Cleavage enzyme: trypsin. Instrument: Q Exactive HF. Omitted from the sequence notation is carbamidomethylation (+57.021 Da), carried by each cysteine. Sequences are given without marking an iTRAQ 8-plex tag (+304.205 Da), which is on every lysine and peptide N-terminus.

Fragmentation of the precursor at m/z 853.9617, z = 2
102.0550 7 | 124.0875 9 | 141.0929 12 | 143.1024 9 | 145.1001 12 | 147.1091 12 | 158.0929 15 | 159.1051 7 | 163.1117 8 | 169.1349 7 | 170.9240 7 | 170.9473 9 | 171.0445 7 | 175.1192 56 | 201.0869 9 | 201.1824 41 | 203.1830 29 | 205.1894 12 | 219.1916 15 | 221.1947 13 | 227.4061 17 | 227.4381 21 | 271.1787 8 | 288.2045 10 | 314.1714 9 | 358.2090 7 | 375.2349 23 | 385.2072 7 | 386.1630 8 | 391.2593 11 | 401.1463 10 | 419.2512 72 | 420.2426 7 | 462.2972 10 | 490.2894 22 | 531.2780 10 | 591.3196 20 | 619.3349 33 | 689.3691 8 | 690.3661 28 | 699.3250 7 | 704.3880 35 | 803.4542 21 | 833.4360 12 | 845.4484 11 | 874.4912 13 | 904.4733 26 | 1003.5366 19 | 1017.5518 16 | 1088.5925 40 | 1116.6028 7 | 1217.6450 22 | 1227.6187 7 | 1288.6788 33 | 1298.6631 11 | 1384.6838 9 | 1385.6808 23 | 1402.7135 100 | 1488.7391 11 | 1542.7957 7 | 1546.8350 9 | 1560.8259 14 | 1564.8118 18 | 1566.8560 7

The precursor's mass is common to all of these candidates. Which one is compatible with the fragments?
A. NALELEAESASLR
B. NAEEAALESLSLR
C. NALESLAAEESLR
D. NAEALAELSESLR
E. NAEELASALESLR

Best fit: D

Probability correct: 99%
Ions assigned: {"175.12": "y1", "288.20": "y2", "375.23": "y3", "591.32": "y5", "704.39": "y6", "833.44": "y7", "904.47": "y8", "1017.55": "y9", "1088.59": "y10", "1217.65": "y11", "1288.68": "y12", "419.25": "b1", "490.29": "b2", "619.33": "b3", "690.37": "b4", "803.45": "b5", "874.49": "b6", "1003.54": "b7", "1116.60": "b8", "158.09": "y1-NH3", "271.18": "y2-NH3", "358.21": "y3-NH3", "1402.71": "b11-NH3", "391.26": "a1", "462.30": "a2", "845.45": "precursor-NH3^2", "201.09": "int(AE)", "314.17": "int(EAL)", "385.21": "int(AEAL)", "102.06": "imm(E)"}